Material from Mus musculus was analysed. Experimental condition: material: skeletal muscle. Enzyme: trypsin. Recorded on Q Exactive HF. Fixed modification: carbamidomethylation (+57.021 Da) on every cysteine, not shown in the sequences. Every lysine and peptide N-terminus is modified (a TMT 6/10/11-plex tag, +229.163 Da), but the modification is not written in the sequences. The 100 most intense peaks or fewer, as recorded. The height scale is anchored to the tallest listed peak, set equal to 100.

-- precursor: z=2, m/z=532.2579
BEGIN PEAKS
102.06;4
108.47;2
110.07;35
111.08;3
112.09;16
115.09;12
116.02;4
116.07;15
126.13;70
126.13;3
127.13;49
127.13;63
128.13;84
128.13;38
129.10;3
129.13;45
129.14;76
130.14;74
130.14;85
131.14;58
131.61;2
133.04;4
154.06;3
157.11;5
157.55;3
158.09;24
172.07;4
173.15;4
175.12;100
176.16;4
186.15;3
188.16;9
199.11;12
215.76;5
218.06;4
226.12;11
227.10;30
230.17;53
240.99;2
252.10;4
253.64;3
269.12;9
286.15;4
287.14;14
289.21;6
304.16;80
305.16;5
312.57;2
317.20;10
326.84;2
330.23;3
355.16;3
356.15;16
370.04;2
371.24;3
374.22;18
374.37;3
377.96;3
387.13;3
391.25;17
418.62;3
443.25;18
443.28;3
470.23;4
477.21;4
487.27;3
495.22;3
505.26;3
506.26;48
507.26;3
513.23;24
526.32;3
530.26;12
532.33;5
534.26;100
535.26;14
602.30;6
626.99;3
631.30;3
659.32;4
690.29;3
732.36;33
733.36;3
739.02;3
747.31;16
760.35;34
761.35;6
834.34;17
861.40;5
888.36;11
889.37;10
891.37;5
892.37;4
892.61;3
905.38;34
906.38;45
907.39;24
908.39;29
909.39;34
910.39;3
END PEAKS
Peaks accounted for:
534.26 b3
175.12 y1
130.14 tag reporter
128.13 tag reporter
304.16 y2
129.14 tag reporter
130.14 tag reporter
126.13 tag reporter
127.13 tag reporter
131.14 tag reporter
230.17 intact tag
127.13 tag reporter
506.26 a3
129.13 tag reporter
128.13 tag reporter
760.35 b5
732.36 a5
227.10 internal-PE
158.09 y1-NH3
513.23 y4-NH3
374.22 b2
112.09 R-NH3 immonium
747.31 y6
356.15 internal-PEE
535.26 b3 M+1
287.14 y2-NH3
199.11 internal-PE-CO
530.26 y4
317.20 b1
761.35 b5 M+1
289.21 a1
305.16 y2 M+1
157.11 y1-H2O
102.06 E immonium
286.15 y2-H2O
133.04 C(cam) immonium
218.06 internal-GC
126.13 tag reporter
507.26 a3 M+1
733.36 a5 M+1
387.13 internal-CPE
631.30 b4
690.29 y5
Best hit: SGCPEER [confident, 99%]
Calculated monoisotopic mass: 1062.4967 Da
Precursor error: +4.3 ppm
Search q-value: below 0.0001
Source protein: Rab3 GTPase-activating protein catalytic subunit (Rab3gap1, Q80UJ7)
Position in protein: 917-923
Organism: Mus musculus
Observed mass: 1062.501 Da
Order not fixed by the main ion series: none